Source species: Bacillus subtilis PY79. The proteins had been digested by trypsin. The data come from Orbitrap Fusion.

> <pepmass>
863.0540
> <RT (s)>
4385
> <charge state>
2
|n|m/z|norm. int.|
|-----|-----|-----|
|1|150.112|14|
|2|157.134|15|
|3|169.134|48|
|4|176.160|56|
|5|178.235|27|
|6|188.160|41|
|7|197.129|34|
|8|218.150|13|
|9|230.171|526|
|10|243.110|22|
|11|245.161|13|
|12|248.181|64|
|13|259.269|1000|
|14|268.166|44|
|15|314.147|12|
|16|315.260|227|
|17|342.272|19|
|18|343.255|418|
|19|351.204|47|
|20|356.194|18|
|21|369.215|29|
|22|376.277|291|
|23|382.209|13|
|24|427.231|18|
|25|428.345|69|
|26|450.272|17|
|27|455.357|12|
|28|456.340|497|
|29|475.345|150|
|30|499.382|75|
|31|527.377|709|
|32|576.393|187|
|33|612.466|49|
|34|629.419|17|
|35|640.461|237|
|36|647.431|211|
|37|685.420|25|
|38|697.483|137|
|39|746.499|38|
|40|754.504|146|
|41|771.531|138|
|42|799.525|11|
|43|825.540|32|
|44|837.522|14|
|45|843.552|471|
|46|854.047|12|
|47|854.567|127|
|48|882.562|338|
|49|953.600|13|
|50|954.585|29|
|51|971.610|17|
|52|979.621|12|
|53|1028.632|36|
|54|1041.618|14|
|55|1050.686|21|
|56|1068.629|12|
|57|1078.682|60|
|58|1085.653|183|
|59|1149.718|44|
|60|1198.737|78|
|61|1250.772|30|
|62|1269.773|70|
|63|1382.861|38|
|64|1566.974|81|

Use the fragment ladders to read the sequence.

With a charge of 2+, the precursor at m/z 863.0540 amounts to 1724.093 Da as a neutral molecule.

Here is the y series, read from the C-terminus and starting from water plus a proton (19.018):
y1 376.277: +357.259 = K(+229.16)
y2 475.345: +99.068 = V
y3 576.393: +101.048 = T
y4 647.431: +71.038 = A
y5 746.499: +99.068 = V
y6 843.552: +97.053 = P
y7 971.610: +128.058 = Q
y8 1028.632: +57.022 = G
y9 1085.653: +57.021 = G
y10 1198.737: +113.084 = L/I
y11 1269.773: +71.036 = A
y12 1382.861: +113.088 = L/I
Whole peptide (MH+) minus the last y ion: 342.24 = L/I with the terminal +229.16

The b series goes from the N-terminus, and its starting value is a proton (1.007):
b1 343.255: +342.248 = L/I with the terminal +229.16
b2 456.340: +113.085 = L/I
b3 527.377: +71.037 = A
b4 640.461: +113.084 = L/I
b5 697.483: +57.022 = G
b6 754.504: +57.021 = G
b7 882.562: +128.058 = Q
b8 979.621: +97.059 = P
b9 1078.682: +99.061 = V
b10 1149.718: +71.036 = A
b11 1250.772: +101.054 = T
End of the b ladder to MH+ - H2O: 456.32 = tentatively K(+229.16) + V, order unknown

The match is the peptide [+229.1629]-LLAIGGQPVATVK[+229.1629]. Its calculated mass is 1724.097 Da. These steps cannot tell L from I.

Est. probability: 99%
Annotated peaks: b3 527.38; whole tag 230.17; b2 456.34; y6 843.55; b1 343.26; b7 882.56; y1 376.28; b4 640.46; a1 315.26; y4 647.43; y3 576.39; y9 1085.65; y2 475.35; b6 754.50; b5 697.48; a7 854.57; y10 1198.74; a3 499.38; y11 1269.77; a2 428.35; b9 1078.68; a4 612.47; int PV-28 169.13; b10 1149.72; int PVA 268.17; y5 746.50; y12 1382.86; y8 1028.63; int PV 197.13; y6-18 825.54; b11 1250.77; int PVAT 369.22; y7-17 954.59; int GGQ 243.11; a9 1050.69; int IGGQ 356.19; y4-18 629.42; y7 971.61; y7-18 953.60; int GQPV 382.21; b8 979.62; y9-17 1068.63; prec-18^2 854.05